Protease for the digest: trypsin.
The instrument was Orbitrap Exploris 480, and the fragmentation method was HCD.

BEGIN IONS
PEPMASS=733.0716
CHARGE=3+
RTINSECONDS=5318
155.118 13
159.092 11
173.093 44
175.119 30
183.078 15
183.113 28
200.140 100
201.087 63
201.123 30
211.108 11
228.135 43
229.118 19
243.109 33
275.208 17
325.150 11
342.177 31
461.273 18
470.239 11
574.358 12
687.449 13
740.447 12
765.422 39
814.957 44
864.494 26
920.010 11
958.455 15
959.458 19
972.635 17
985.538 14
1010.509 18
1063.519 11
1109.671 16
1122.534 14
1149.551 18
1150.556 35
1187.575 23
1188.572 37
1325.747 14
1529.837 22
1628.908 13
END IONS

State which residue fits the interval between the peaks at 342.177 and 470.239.
The two peaks differ by 128.062; this matches glutamine (Q), residue mass 128.059.

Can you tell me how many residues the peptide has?
20 residues.

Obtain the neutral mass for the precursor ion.
First m/z − 1.00728, then × 3: 2196.193 Da.

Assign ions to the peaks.
275.21 → y2+
461.27 → y4+
574.36 → y5+
687.45 → y6+
1109.67 → y10+
1325.75 → y12+
1529.84 → y14+
765.42 → y14++
1628.91 → y15+
814.96 → y15++
864.49 → y16++
985.54 → y18++
228.14 → b2+
342.18 → b3+
470.24 → b4+
920.01 → y17-NH3++
211.11 → b2-NH3+
325.15 → b3-NH3+
200.14 → a2+
243.11 → internal NQ

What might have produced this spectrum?
NLNQVVGFSEHSVVLLGEKK [0.99]

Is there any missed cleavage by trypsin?
1: after K19.

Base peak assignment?
Identity of m/z 200.140: a2+ - the first 2 residues (NL), charge 1+, minus CO.

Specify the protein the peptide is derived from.
Apolipophorins (A0A8R2AHC4), residues 3203 to 3222; it is shared, with other genes numbering 2.

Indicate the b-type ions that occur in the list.
b2, b3 and b4.